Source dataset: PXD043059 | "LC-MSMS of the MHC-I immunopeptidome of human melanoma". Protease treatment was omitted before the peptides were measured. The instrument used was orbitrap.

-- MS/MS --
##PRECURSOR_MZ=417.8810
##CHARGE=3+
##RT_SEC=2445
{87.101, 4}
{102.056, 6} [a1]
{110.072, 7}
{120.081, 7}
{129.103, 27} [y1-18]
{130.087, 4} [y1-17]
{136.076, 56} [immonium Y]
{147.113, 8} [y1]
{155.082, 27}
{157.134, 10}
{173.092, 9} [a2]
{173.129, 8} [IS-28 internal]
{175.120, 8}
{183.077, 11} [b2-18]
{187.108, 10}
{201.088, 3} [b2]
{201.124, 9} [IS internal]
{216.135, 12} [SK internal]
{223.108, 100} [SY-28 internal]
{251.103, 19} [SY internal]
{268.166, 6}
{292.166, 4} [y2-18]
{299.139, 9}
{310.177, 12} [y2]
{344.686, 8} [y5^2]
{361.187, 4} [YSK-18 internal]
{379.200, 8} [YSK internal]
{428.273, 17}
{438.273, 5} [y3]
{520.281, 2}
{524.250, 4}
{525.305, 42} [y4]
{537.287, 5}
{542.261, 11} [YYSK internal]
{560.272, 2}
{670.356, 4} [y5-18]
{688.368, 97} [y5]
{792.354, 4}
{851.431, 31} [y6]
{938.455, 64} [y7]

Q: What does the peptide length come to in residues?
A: 10 amino acid residues.

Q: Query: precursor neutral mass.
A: A neutral mass of 1250.621 Da follows from (m/z − 1.00728) × 3.

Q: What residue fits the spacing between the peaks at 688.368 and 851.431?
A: The two peaks differ by 163.063; this matches tyrosine (Y), residue mass 163.063.

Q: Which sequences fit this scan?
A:
1. EAISYYSKYK, 99%

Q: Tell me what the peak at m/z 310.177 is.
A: m/z 310.177 is y2: the last 2 residues (YK), charge 1+.

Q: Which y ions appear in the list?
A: y1, y2, y3, y4, y5, y6 and y7.